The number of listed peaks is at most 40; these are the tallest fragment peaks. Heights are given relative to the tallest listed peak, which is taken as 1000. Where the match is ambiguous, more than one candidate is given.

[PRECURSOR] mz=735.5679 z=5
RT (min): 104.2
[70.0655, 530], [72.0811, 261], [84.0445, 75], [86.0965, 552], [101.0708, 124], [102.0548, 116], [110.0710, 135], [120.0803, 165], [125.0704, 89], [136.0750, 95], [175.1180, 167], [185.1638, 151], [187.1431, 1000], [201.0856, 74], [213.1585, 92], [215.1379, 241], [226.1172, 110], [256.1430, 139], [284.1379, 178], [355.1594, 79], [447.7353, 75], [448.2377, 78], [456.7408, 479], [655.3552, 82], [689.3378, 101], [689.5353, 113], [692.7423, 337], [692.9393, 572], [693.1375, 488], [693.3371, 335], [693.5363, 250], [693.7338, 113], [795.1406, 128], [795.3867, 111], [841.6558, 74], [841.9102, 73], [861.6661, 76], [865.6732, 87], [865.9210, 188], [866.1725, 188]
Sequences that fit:
1) TIPWLENRVPENTMHAMQQKLEDFRDYRR	toss-up, 60%
Assigned peaks: {"70.07": "imm. P", "72.08": "imm. V", "84.04": "imm. E-H2O", "86.10": "imm. L/I", "101.07": "imm. Q", "102.05": "imm. E", "110.07": "imm. H", "120.08": "imm. F", "136.08": "imm. Y", "175.12": "y1", "187.14": "a2", "215.14": "b2", "256.14": "internal-PW-CO", "284.14": "internal-PW", "447.74": "y6-H2O++", "448.24": "y6-NH3++", "456.74": "y6++", "692.74": "y27^5", "692.94": "y27^5 iso1", "693.14": "y27^5 iso2", "693.34": "y27^5 iso3"}

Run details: The material is from Homo sapiens. SILAC-labelled U2OS cells treated with proteasome inhibitor or control; subcellular fractionation (cytosol, nucleus, membrane, cytoskeleton, total lysate); protein/peptide fractionation; trypsin digestion; LC-MS/MS on Q Exactive. Sample conditions: strain: U2OS; material: cells; extract: nuclear fraction; method: SILAC labelling, Q Exactive. Proteolysis: trypsin. Fragmentation was carried out by HCD.